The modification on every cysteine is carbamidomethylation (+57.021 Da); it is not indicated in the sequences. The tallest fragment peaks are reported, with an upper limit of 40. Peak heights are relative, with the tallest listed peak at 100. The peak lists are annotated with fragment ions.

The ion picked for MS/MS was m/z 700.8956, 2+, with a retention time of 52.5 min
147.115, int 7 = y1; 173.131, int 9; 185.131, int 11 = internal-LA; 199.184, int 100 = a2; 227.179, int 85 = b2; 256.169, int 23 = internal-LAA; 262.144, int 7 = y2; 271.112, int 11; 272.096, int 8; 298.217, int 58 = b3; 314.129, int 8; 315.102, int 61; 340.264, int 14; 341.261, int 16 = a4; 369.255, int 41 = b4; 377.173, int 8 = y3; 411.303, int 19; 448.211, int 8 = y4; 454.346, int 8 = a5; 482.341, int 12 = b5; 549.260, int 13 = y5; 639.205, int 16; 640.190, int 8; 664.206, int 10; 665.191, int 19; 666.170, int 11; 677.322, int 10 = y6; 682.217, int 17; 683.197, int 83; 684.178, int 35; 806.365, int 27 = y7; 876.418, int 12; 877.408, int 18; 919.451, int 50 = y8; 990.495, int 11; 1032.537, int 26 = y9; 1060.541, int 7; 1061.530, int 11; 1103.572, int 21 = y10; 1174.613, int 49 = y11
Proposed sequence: LLAAIIEQTADDK
Confidence: firm
Modified residues: none | Elemental formula: C61H105N15O22 | Precursor mass error: +14.8 ppm | Matched intensity: 60% | Source protein: Proline--tRNA ligase (proS, A0A2X0R1A9) | Residues whose order the peaks leave open: none
Probable co-eluting peptide: LILAIVQDQDSGK, charge 2, m/z 700.40; its peaks: b3 340.264, b4 411.303, y8 876.418, y10 1060.541

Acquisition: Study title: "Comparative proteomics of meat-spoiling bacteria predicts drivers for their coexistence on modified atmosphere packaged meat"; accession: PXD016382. Recorded for this sample: material: bacterial cells; medium: meat simulation medium; time: exponential growth phase. Digestion: trypsin. Measured on Q Exactive HF-X (HCD).